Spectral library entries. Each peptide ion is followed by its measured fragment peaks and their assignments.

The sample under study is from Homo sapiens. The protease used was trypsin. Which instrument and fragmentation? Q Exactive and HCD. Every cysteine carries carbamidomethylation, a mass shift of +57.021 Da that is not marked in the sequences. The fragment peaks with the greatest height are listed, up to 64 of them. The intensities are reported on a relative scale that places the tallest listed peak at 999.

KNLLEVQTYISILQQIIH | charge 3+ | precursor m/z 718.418
129.103,"152"
136.076,"999" (imm. Y)
156.078,"607" (y1)
173.129,"223" (int IS-CO)
199.182,"77" (int LL-CO)
201.124,"183" (int IS)
212.104,"121"
217.119,"87"
227.176,"79" (int LL)
228.135,"104" (int NL)
237.124,"135" (int TY-CO)
242.151,"295" (int LQ)
249.161,"94"
257.124,"149" (int QQ)
265.120,"97" (int TY)
269.162,"414" (y2)
296.198,"68" (int ISI-H2O)
311.175,"80" (y5-NH3++)
314.209,"75" (int ISI)
346.178,"84"
353.182,"164"
355.235,"83" (int ILQ)
356.231,"85" (b3)
370.210,"380" (int LQQ)
382.245,"247" (y3)
442.268,"88" (int SILQ)
454.766,"222" (b8-H2O++)
463.769,"152" (b8++)
465.284,"80"
466.269,"102"
469.314,"128" (b4)
483.295,"340" (int ILQQ)
492.293,"89" (y4-H2O)
493.279,"188" (y4-NH3)
510.305,"222" (y4)
513.791,"70"
522.300,"105"
536.297,"123" (b9-H2O++)
570.324,"155"
596.378,"136"
598.358,"364" (b5)
599.369,"124"
620.354,"187"
621.340,"354" (y5-NH3)
638.365,"404" (y5)
665.402,"134"
683.410,"177"
684.405,"74"
697.426,"361" (b6)
751.449,"708" (y6)
796.496,"97"
825.489,"229" (b7)
826.479,"107"
864.530,"225" (y7)
908.525,"361" (b8-H2O)
926.530,"427" (b8)
951.564,"669" (y8)
1064.646,"218" (y9)
1065.663,"128"
1072.583,"130" (b9-NH3)
1089.600,"309" (b9)
1271.696,"139" (b11-H2O)
1272.703,"198" (b11-NH3)
1290.710,"76"
Estimated confidence: secure